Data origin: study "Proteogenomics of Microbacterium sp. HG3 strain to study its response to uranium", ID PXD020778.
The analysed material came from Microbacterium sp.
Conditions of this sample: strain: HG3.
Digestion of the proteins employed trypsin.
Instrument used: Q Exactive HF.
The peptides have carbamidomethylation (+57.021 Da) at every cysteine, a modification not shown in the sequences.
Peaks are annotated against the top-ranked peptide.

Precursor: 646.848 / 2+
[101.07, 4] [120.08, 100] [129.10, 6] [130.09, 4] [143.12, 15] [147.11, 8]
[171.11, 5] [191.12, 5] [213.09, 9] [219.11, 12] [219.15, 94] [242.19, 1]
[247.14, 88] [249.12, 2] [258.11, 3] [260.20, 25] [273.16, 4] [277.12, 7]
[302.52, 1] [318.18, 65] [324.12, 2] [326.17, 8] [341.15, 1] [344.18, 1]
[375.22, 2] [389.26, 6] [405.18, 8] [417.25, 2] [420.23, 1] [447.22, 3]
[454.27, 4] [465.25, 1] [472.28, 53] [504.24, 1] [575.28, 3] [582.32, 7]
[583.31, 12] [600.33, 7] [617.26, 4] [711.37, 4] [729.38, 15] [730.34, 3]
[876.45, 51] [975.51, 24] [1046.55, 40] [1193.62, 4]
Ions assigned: 147.11 -> y1 +K | 260.20 -> y2 +L | 375.22 -> y3 +D | 472.28 -> y4 +P | 600.33 -> y5 +Q | 729.38 -> y6 +E | 876.45 -> y7 +F | 975.51 -> y8 +V | 1046.55 -> y9 +A | 1193.62 -> y10 +F | 247.14 -> b2 +VF | 318.18 -> b3 +A | 417.25 -> b4 +V | 129.10 -> y1-H2O | 130.09 -> y1-NH3 | 242.19 -> y2-H2O | 582.32 -> y5-H2O | 583.31 -> y5-NH3 | 711.37 -> y6-H2O | 219.15 -> a2 | 389.26 -> a4 | 143.12 -> AV-CO internal | 171.11 -> AV internal | 191.12 -> FA-CO internal | 213.09 -> PD internal | 219.11 -> FA internal | 249.12 -> FE-CO internal | 258.11 -> EQ internal | 277.12 -> FE internal | 326.17 -> PDL internal | 341.15 -> QPD internal | 405.18 -> FEQ internal | 447.22 -> AVFE internal | 465.25 -> FAVF internal | 101.07 -> Q immonium | 120.08 -> F immonium
Possible peptides:
1. VFAVFEQPDLK, probability 99%
Mods: none | Molecular formula: C62H93N13O17 | Monoisotopic mass: 1291.6812 Da | Backbone bonds with an ion: 10 of 10